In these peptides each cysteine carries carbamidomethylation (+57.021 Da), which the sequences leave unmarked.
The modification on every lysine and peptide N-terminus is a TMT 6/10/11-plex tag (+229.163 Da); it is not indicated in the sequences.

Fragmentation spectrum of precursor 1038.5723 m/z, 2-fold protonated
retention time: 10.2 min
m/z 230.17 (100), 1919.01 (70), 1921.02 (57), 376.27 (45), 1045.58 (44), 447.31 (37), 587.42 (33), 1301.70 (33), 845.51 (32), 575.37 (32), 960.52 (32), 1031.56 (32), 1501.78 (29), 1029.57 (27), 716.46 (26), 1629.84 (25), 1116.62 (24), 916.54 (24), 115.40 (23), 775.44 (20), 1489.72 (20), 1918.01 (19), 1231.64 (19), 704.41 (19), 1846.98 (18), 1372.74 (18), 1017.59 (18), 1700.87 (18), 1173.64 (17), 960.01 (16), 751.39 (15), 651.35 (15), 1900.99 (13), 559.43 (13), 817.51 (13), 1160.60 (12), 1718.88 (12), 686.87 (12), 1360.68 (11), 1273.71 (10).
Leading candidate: KEEAEAGQAEQAK
Match probability: 99%
Mods: only the fixed ones; Chemical formula: C80[13C]12H153N20[15N]3O30; Cleavages seen: 12 of 12; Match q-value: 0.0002; Neutral mass: 2075.130 Da; Residues the ladder does not order: none
Fragment annotation:
230.17	intact tag
376.27	y1
447.31	y2
559.43	a1
575.37	y3
587.42	b1
651.35	b8²⁺
686.87	b9²⁺
704.41	y4
716.46	b2
751.39	b10²⁺
775.44	y5
817.51	a3
845.51	b3
916.54	b4
960.52	y7
1017.59	a5
1029.57	parent-H2O²⁺
1031.56	y8
1045.58	b5
1116.62	b6
1160.60	y9
1173.64	b7
1231.64	y10
1273.71	a8
1301.70	b8
1360.68	y11
1372.74	b9
1489.72	y12
1501.78	b10
1629.84	b11
1700.87	b12

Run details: The protease used was trypsin. MS2 fragmentation method: HCD.